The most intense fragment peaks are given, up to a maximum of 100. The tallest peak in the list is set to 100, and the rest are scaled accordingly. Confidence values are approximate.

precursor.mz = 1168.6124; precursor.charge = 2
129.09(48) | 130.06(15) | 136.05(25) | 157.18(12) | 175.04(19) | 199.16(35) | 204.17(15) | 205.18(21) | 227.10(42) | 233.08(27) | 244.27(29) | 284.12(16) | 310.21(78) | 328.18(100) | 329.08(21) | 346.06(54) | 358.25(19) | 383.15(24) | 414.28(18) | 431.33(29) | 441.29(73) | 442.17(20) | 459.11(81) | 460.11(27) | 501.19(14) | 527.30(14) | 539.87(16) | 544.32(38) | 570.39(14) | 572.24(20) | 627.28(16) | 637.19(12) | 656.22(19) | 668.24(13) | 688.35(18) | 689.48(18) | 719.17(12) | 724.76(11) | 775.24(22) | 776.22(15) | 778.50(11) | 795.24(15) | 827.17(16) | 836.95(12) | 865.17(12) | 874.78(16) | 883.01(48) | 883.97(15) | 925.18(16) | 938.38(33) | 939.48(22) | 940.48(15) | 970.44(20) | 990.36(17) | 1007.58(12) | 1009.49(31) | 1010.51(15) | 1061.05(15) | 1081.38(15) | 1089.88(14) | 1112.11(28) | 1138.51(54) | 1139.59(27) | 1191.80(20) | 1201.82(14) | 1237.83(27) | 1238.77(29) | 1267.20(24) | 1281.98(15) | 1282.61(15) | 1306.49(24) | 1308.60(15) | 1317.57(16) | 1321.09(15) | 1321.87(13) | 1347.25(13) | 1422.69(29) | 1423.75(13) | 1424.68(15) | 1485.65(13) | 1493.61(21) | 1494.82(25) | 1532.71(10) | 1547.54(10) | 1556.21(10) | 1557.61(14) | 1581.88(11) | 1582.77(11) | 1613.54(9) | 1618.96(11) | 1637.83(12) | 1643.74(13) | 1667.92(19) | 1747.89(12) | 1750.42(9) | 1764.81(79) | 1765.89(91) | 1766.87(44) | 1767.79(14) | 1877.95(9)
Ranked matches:
* IITMLPSSANAVEAYSGSNGILK: confident, 99%
Molecular formula: C102H170N26O34S
Error: +0.4 ppm
Share of listed intensity explained: 49%
Backbone bonds with an ion: 15 of 22
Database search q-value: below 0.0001
Observed mass: 2335.210 Da
Peaks accounted for:
m/z 129.09: y1-H2O
m/z 136.05: Y immonium
m/z 199.16: a2
m/z 227.10: b2
m/z 310.21: b3-H2O
m/z 328.18: b3
m/z 441.29: b4-H2O
m/z 442.17: b4-H2O 13C
m/z 459.11: b4
m/z 460.11: b4 13C
m/z 527.30: y5-NH3
m/z 544.32: y5
m/z 572.24: b5
m/z 688.35: y7
m/z 775.24: y8
m/z 883.01: y18²⁺
m/z 938.38: y9
m/z 1009.49: y10
m/z 1112.11: y22²⁺
m/z 1138.51: y11
m/z 1139.59: y11 13C
m/z 1308.60: y13
m/z 1422.69: y14
m/z 1423.75: y14 13C
m/z 1493.61: y15
m/z 1667.92: y17
m/z 1764.81: y18
m/z 1765.89: y18 13C
m/z 1877.95: y19

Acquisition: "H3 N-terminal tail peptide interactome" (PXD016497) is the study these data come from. Species sampled: Xenopus laevis. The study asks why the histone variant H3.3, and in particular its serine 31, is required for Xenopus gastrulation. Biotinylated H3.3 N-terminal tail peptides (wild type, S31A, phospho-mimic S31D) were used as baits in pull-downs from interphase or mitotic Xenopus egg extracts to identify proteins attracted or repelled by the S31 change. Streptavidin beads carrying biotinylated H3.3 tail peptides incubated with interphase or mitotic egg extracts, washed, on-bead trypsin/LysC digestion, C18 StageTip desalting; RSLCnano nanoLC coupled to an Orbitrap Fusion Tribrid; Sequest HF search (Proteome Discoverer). Sample conditions: material: egg extract; extract: biotinylated H3.3 N-terminal tail peptide pull-down, streptavidin beads. Proteolytic enzyme: trypsin. The fragments were produced by HCD. The fragment scans are low resolution (about ±0.5 m/z).